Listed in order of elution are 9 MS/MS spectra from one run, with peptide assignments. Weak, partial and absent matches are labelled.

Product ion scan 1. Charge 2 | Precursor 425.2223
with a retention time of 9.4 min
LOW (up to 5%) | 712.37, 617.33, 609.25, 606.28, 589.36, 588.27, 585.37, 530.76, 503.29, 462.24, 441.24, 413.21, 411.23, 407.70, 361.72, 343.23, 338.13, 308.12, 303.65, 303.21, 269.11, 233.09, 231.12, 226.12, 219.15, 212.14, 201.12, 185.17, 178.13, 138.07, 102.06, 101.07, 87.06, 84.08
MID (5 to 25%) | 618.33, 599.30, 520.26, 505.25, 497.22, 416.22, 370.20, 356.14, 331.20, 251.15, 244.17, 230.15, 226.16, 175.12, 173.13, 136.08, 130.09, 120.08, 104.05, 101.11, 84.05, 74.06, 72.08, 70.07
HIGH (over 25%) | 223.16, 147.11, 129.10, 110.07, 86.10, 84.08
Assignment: none found

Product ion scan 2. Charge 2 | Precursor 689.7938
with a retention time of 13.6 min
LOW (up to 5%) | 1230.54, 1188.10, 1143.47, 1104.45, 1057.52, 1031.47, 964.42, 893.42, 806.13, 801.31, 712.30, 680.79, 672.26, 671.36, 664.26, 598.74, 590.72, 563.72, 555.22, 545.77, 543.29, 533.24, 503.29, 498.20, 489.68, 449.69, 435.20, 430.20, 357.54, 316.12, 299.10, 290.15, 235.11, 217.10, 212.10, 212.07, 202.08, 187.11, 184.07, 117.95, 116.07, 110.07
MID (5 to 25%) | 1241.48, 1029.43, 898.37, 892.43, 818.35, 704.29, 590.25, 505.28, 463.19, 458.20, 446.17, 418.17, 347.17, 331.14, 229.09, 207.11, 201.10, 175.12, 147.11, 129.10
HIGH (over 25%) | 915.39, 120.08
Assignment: FSNNPNNGGEGDR isolated at M+1 [0.99]
Explained intensity: 72%
Ion assignments:
120.08  immonium F
175.12  y1
184.07  int(SN-18)
201.10  int(NN-28)
202.08  int(SN)
207.11  a2
212.10  int(NP)
217.10  b2-18
229.09  int(NN)
235.11  b2
290.15  y2
316.12  int(SNN)
331.14  b3-18
347.17  y3
435.20  a4
446.17  b4-17
449.69  y9-17(2+)
458.20  y9(2+)
463.19  b4
533.24  y5
563.72  y11-17(2+)
590.25  y6
704.29  y7
801.31  y8-17
818.35  y8
898.37  y9-17
915.39  y9
1029.43  y10
1143.47  y11

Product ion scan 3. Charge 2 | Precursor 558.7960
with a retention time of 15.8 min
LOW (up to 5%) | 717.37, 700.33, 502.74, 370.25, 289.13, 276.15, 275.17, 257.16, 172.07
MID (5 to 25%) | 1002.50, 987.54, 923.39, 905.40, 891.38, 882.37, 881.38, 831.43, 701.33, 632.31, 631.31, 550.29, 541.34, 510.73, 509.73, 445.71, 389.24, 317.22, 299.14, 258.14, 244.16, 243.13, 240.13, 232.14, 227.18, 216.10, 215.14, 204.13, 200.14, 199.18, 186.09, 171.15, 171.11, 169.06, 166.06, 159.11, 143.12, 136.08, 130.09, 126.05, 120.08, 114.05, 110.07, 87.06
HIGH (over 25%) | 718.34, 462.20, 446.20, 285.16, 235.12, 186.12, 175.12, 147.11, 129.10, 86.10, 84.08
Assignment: IGNLSGGNQQK isolated at M+1 [0.99]
Explained intensity: 46%
Ion assignments:
84.08  immonium K-17
86.10  immonium L/I
87.06  immonium N
129.10  y1-18
130.09  y1-17
143.12  a2
147.11  y1
171.11  b2
257.16  a3
258.14  y2-17
275.17  y2
285.16  b3
631.31  y6
700.33  y7-18
701.33  y7-17
718.34  y7
831.43  y8
1002.50  y10

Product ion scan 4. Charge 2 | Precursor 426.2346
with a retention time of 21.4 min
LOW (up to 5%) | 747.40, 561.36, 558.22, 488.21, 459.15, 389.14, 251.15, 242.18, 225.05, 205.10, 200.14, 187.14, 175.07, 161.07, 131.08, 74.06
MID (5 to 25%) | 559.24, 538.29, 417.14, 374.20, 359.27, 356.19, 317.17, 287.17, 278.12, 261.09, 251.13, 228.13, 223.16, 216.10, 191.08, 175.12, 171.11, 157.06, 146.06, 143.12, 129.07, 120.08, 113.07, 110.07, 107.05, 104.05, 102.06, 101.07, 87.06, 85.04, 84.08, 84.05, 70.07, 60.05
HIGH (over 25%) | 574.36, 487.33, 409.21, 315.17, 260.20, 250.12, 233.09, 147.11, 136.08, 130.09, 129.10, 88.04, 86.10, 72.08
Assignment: NYSGAVIK [0.98]
Error: -0.3 ppm | Explained intensity: 70%
Ion assignments:
60.05  immonium S
72.08  immonium V
84.08  immonium K-17
86.10  immonium L/I
87.06  a1
101.07  int(GA-28)
129.07  int(GA)
129.10  y1-18
130.09  y1-17
136.08  immonium Y
143.12  int(AV-28)
147.11  y1
171.11  int(AV)
216.10  int(SGA)
228.13  int(GAV)
242.18  y2-18
250.12  a2
260.20  y2
261.09  b2-17
278.12  b2
315.17  int(SGAV)
359.27  y3
487.33  y5
574.36  y6

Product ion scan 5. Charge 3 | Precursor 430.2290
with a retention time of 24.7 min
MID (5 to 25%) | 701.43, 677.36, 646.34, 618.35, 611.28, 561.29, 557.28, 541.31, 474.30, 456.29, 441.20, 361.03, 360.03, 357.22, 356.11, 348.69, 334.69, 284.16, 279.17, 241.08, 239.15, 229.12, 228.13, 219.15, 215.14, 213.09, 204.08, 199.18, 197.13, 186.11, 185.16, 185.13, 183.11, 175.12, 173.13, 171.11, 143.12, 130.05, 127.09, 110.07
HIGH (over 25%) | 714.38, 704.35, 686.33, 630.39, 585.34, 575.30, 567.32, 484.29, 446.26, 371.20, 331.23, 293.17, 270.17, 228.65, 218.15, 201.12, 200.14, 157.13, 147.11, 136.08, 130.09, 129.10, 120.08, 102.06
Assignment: no reliable match

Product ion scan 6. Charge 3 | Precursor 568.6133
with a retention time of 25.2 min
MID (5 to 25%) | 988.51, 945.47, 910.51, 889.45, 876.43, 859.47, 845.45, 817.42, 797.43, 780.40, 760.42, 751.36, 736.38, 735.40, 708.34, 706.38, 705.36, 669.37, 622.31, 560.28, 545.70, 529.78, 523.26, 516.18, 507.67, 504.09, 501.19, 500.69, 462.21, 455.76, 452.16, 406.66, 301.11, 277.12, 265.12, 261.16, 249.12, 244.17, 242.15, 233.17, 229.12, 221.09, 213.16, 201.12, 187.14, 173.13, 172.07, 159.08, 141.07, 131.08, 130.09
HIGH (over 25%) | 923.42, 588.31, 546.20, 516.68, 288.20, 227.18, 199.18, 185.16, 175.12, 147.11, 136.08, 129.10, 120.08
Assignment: GTEEEVLQGNEDVRK isolated at M+1 [0.85]
Explained intensity: 18%
Ion assignments:
129.10  y1-18
130.09  y1-17
131.08  a2
141.07  b2-18
147.11  y1
159.08  b2
529.78  y9(2+)
546.20  b5
817.42  y7
945.47  y8

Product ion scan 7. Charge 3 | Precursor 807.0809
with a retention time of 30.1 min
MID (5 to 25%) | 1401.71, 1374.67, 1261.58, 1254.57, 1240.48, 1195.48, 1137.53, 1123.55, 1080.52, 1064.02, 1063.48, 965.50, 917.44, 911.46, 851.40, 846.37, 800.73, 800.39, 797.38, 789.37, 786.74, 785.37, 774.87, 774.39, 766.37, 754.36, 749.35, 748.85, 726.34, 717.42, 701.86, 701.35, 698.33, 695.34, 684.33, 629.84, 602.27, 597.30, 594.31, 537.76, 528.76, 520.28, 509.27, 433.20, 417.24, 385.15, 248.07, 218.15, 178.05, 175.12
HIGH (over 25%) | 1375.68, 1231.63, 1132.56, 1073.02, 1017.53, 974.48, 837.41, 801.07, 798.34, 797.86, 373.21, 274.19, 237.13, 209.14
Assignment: RPVEDEGKYIVDGQDTVKDVR isolated at M+1 [0.99]
Explained intensity: 42%
Ion assignments:
175.12  y1
237.13  b2-17
274.19  y2
509.27  y9(2+)
528.76  b9-18(2+)
537.76  b9(2+)
594.31  b10(2+)
597.30  b5
701.35  b12(2+)
701.86  b12(2+) 13C
717.42  y6
726.34  b6
785.37  b14-17(2+)
801.07  p-17(3+)
851.40  b15(2+)
911.46  b8
1017.53  y9
1064.02  b19-18(2+)
1073.02  b19(2+)
1132.56  y10
1231.63  y11
1401.71  b12

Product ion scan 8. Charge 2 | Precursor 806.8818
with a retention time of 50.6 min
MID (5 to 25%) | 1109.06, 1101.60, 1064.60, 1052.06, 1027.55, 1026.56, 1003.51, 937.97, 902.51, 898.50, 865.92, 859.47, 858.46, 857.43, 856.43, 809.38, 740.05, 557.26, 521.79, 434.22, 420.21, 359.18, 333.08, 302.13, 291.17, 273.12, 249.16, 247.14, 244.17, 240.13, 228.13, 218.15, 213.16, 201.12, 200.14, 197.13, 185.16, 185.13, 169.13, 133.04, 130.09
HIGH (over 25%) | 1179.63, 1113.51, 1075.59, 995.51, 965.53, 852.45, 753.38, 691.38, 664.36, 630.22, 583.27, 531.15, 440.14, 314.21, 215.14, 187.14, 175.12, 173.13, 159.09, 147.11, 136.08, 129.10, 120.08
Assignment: ESGC[+57.0215]N[+0.9840]VIVGLYEGSK [0.99]
Error: +2.5 ppm | Explained intensity: 37%
Ion assignments:
129.10  y1-18
130.09  y1-17
133.04  immonium C(cam)
136.08  immonium Y
147.11  y1
291.17  y3
333.08  int(GC[+57.0215]N[+0.9840])
420.21  y4
531.15  b5-18
583.27  y5
630.22  b6-18
753.38  y7
852.45  y8
965.53  y9
1064.60  y10
1179.63  y11

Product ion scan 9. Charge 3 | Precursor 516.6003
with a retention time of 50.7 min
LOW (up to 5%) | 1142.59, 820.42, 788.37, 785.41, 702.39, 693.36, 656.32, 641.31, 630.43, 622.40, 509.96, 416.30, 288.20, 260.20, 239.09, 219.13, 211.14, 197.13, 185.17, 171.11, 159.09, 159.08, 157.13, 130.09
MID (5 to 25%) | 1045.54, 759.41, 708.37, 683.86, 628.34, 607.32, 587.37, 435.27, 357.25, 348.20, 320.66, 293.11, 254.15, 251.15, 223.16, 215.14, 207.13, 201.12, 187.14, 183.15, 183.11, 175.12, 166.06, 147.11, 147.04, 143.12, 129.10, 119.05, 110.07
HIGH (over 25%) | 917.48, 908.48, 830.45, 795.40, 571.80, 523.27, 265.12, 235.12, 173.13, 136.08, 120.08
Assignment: YQ[+0.9840]IPHISTGDIFR [0.98]
Error: +0.7 ppm | Explained intensity: 68%
Ion assignments:
110.07  immonium H
120.08  immonium F
136.08  immonium Y
159.08  int(TG)
173.13  int(IS-28)
175.12  y1
183.11  int(IS-18)
183.15  int(IP-28)
201.12  int(IS)
207.13  int(PH-28)
211.14  int(IP)
223.16  int(HI-28)
235.12  int(PH)
251.15  int(HI)
265.12  a2
293.11  b2
320.66  b5(2+)
348.20  int(IPH)
435.27  y3
523.27  y9(2+)
571.80  y10(2+)
607.32  y5
628.34  y11(2+)
683.86  y12-18(2+)
708.37  y6
795.40  y7
908.48  y8
1045.54  y9
1142.59  y10

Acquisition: Proteins were digested with trypsin.